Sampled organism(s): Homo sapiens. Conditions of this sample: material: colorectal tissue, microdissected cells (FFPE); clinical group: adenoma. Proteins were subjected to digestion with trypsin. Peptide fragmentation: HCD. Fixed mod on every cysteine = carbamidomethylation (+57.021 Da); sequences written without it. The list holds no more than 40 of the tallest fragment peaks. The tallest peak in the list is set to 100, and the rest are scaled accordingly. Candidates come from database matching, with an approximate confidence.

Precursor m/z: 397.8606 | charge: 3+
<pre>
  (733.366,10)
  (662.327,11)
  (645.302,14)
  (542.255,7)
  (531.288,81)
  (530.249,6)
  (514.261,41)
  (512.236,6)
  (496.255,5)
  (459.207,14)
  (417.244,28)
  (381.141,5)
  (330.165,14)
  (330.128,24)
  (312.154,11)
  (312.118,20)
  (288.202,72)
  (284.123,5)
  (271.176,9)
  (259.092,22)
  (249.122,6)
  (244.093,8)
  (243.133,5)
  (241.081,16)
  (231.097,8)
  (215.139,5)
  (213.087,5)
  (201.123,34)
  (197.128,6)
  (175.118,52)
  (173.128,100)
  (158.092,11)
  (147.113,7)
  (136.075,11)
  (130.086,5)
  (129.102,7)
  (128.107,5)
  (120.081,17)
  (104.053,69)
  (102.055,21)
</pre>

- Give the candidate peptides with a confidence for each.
  1. SIEEAMNEIR - confident

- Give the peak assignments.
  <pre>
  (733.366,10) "y6"
  (662.327,11) "y5"
  (645.302,14) "y5-NH3"
  (542.255,7) "unknown"
  (531.288,81) "y4"
  (530.249,6) "b5"
  (514.261,41) "y4-NH3"
  (512.236,6) "b5-H2O"
  (496.255,5) "unknown"
  (459.207,14) "b4"
  (417.244,28) "y3"
  (381.141,5) "unknown"
  (330.165,14) "b3"
  (330.128,24) "internal EEA"
  (312.154,11) "b3-H2O"
  (312.118,20) "internal EEA-H2O"
  (288.202,72) "y2"
  (284.123,5) "unknown"
  (271.176,9) "y2-NH3"
  (259.092,22) "internal EE"
  (249.122,6) "unknown"
  (244.093,8) "internal NE"
  (243.133,5) "internal IE"
  (241.081,16) "internal EE-H2O"
  (231.097,8) "internal EE-CO"
  (215.139,5) "internal IE-CO"
  (213.087,5) "unknown"
  (201.123,34) "b2"
  (197.128,6) "unknown"
  (175.118,52) "y1"
  (173.128,100) "a2"
  (158.092,11) "y1-NH3"
  (147.113,7) "unknown"
  (136.075,11) "unknown"
  (130.086,5) "unknown"
  (129.102,7) "unknown"
  (128.107,5) "unknown"
  (120.081,17) "unknown"
  (104.053,69) "immonium M"
  (102.055,21) "immonium E"
</pre>

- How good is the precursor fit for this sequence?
  The m/z calculates to 397.8607, so the error is -0.1 ppm.